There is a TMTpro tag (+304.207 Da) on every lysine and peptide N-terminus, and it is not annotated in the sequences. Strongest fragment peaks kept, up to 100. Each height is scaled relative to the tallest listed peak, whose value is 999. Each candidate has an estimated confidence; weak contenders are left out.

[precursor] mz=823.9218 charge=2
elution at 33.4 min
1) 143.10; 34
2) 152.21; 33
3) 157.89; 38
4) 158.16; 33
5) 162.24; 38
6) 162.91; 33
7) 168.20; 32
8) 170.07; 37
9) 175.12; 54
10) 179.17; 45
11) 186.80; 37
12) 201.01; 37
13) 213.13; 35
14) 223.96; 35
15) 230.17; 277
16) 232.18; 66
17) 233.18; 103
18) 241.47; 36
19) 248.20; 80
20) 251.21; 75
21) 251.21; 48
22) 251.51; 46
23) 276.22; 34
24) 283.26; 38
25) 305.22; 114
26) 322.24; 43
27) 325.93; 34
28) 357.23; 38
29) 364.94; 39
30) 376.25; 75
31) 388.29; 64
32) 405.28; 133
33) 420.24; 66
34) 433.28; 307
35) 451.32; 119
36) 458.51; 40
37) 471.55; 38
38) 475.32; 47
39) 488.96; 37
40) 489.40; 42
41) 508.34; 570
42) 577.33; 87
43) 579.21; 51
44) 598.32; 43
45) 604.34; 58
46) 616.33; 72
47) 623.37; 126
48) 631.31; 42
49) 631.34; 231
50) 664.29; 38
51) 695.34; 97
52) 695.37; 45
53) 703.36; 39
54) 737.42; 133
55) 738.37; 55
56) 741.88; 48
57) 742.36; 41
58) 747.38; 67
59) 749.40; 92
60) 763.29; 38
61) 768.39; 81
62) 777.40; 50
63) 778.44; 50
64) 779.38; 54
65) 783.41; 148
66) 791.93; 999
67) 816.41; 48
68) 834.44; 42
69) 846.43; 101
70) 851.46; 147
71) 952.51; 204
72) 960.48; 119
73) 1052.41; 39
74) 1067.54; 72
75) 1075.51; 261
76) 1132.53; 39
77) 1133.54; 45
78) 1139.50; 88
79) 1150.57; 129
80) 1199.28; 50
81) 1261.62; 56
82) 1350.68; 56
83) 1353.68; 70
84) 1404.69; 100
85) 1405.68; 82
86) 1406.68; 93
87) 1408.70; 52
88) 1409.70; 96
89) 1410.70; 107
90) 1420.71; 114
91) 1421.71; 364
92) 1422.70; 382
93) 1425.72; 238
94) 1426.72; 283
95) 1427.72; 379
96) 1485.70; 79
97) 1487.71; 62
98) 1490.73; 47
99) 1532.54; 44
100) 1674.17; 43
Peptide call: QM(+15.99)DTNNDGK (0.99)
Modifications: oxidation on M2
Elemental formula: C54[13C]14H113N15[15N]4O25S
Monoisotopic mass: 1645.8227 Da
Precursor mass error: +3.9 ppm
Matched intensity: 41%
Bonds covered: 8 of 8
Neutral mass: 1645.829 Da
Residues the ladder does not order: none
Peak identities:
| m/z | ion |
|---|---|
| 451.32 | y(1) |
| 508.34 | y(2) |
| 623.37 | y(3) |
| 737.42 | y(4) |
| 851.46 | y(5) |
| 952.51 | y(6) |
| 1067.54 | y(7) |
| 433.28 | b(1) |
| 695.34 | b(3) |
| 1139.50 | b(7) |
| 834.44 | y(5)-NH3 |
| 1150.57 | y(8)-CH4SO |
| 631.34 | b(3)-CH4SO |
| 846.43 | b(5)-CH4SO |
| 960.48 | b(6)-CH4SO |
| 1075.51 | b(7)-CH4SO |
| 1132.53 | b(8)-CH4SO |
| 405.28 | a(1) |
| 791.93 | precursor-CH4SO++ |
| 305.22 | intact tag |
| 1133.54 | b(8)-CH4SO iso1 |

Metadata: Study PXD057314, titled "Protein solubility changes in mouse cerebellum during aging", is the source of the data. This one is from Mus musculus. Conditions of this sample: run type: fraction series; material: cerebellum; fraction: 54. Digestion protease: trypsin. Instrument and fragmentation method: Orbitrap Exploris 480, HCD.